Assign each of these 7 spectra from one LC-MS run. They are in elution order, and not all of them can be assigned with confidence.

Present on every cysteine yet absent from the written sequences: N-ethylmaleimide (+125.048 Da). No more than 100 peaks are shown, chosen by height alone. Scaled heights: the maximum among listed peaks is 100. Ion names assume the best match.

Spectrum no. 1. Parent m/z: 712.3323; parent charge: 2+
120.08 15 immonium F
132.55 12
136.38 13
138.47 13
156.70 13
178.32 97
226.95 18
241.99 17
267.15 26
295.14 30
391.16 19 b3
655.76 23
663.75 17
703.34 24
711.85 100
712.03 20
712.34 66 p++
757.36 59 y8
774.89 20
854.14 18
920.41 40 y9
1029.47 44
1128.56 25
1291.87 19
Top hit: FNELYGGGPAQDR [high, 90%]
Error: -1.9 ppm
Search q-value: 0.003

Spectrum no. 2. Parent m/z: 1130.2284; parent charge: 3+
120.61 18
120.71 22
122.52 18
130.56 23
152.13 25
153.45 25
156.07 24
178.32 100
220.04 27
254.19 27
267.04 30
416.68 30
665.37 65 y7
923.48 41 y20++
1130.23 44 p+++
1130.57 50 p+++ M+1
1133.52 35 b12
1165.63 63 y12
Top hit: LPGDAHSSPSPSPSPEPVAGPSTATATVQPPAGPAR [low, 60%]

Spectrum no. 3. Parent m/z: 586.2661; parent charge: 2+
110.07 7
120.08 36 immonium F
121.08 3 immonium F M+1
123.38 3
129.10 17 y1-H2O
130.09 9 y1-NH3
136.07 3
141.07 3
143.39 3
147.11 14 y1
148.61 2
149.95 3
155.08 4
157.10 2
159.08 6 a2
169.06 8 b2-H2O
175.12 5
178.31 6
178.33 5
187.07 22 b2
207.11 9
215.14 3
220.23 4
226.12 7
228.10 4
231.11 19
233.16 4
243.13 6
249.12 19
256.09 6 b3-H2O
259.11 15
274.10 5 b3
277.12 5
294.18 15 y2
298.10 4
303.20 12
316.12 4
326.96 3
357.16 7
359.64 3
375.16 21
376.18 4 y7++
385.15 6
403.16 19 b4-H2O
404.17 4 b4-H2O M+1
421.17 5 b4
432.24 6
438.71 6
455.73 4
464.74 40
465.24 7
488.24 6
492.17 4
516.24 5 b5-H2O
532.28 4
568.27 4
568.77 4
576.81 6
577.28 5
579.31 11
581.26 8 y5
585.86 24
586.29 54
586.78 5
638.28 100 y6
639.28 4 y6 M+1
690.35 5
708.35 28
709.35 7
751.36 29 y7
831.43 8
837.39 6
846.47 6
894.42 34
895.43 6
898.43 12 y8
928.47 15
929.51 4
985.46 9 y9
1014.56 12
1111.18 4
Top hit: EGSFIGGDDFK [very high, 99%]
Error: -1.4 ppm
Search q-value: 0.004

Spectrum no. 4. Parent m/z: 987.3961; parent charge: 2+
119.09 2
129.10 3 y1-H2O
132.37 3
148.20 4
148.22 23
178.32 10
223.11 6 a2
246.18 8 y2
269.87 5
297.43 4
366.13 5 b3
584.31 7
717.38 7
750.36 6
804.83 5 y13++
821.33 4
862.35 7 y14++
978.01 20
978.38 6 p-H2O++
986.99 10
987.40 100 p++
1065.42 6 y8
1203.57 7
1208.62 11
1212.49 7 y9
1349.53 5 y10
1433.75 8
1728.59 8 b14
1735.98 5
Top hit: SYDATSHFETMCDDVK [high, 90%]
Error: -2.2 ppm
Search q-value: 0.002

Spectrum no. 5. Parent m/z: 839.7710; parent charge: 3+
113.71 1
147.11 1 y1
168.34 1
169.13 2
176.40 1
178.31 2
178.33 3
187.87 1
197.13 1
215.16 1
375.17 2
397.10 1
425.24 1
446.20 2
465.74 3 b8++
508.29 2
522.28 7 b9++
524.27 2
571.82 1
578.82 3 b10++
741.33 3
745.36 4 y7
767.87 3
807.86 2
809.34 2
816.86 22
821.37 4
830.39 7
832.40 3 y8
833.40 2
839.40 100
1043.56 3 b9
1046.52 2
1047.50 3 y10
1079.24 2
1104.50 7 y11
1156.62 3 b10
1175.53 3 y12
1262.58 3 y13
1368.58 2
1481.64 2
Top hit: M(+15.99)KHVAAYLLLVSAGNTSPSAEDVK [high, 90%]
Error: -1.3 ppm
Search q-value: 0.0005

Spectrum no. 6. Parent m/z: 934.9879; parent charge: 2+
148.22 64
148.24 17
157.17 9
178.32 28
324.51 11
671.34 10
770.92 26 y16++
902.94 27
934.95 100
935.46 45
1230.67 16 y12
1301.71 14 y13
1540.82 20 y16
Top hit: GEAAPAAAETGVEAGVTVLR [low, 60%]

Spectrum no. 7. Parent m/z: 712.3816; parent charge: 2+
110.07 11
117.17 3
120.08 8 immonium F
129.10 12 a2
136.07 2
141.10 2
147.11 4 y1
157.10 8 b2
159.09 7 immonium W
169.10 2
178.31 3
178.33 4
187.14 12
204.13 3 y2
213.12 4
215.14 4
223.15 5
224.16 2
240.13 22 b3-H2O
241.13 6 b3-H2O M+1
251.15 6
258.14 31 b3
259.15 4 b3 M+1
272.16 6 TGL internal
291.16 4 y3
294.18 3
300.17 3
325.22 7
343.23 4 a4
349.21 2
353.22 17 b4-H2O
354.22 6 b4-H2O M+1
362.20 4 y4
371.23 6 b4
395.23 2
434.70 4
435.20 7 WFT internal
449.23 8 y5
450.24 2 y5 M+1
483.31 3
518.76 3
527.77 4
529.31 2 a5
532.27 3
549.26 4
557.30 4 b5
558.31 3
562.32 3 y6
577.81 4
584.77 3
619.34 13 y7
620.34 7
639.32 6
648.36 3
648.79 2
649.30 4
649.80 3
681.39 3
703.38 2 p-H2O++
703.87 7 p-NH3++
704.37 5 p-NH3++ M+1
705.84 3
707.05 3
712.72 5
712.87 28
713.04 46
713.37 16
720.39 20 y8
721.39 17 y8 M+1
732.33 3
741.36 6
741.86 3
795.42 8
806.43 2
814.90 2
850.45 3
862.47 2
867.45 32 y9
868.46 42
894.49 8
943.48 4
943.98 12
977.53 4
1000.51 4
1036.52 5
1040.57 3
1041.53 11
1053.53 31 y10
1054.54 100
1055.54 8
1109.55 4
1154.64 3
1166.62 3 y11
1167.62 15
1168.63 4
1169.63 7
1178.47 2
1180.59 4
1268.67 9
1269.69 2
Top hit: GVTIWFTGLSASGK [moderate, 65%]; else GVTLWFTGLSASGK [very low, 30%]

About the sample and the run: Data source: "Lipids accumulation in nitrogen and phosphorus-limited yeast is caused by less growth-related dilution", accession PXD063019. The study's record names Yarrowia lipolytica and Rhodotorula toruloides. The study tests whether lipid accumulation in nitrogen- or phosphorus-limited oleaginous yeasts comes from higher lipid biosynthetic flux or from less dilution by growth, using 13C-glucose tracing and quantitative proteomics in Rhodotorula toruloides and Yarrowia lipolytica. These runs are label-free, absolute-quantification proteomics of R. toruloides lysate spiked with the UPS2 standard and fractionated by reverse-phase HPLC. Sample details: strain: IFO0880; material: cells; method: label-free data-dependent acquisition, Orbitrap Fusion Lumos. The digest was prepared with trypsin. These are HCD spectra.